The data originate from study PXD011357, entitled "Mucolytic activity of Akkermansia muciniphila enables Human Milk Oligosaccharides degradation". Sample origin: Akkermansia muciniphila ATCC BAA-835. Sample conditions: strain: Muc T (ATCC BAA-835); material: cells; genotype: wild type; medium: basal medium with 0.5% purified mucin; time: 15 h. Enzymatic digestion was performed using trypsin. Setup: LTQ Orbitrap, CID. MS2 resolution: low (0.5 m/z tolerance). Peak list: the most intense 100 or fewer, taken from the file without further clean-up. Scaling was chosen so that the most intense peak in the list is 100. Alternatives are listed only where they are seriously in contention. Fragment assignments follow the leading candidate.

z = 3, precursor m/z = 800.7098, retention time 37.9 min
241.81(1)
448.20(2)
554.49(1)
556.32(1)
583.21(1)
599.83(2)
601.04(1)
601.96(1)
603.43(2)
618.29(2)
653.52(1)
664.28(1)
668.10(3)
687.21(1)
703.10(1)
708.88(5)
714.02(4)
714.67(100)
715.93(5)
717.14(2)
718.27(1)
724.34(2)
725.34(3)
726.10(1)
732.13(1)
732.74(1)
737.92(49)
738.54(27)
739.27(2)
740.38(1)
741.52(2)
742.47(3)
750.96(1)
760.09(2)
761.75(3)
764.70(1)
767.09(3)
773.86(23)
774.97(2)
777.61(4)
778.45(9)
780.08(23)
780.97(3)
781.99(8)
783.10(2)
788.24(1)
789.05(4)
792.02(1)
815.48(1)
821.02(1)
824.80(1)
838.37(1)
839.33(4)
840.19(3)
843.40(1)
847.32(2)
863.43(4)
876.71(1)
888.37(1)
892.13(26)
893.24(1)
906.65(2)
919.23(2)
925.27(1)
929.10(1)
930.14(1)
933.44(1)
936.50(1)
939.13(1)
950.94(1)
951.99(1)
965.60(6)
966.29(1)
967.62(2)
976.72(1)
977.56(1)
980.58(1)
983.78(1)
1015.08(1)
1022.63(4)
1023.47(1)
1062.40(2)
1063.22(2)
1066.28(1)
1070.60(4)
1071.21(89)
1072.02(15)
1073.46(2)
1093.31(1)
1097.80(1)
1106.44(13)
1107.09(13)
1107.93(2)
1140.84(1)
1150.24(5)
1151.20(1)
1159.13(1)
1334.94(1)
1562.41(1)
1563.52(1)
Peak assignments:
777.61 y6
906.65 y7
668.10 y11^2
725.34 y12^2
781.99 y13^2
863.43 y14^2
892.13 y15^2
965.60 y16^2
1022.63 y17^2
1071.21 y18^2
714.67 y18^3
1106.44 y19^2
737.92 y19^3
1150.24 y20^2
767.09 y20^3
1073.46 y9-H2O
773.86 y13-NH3^2
Match: TSAPNFGYLDENGKELTDSWR (secure)
PTMs: none; Calculated monoisotopic mass: 2399.1030 Da; Error: +1.9 ppm; Matched intensity: 62%; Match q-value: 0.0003; Protein's organism: Akkermansia muciniphila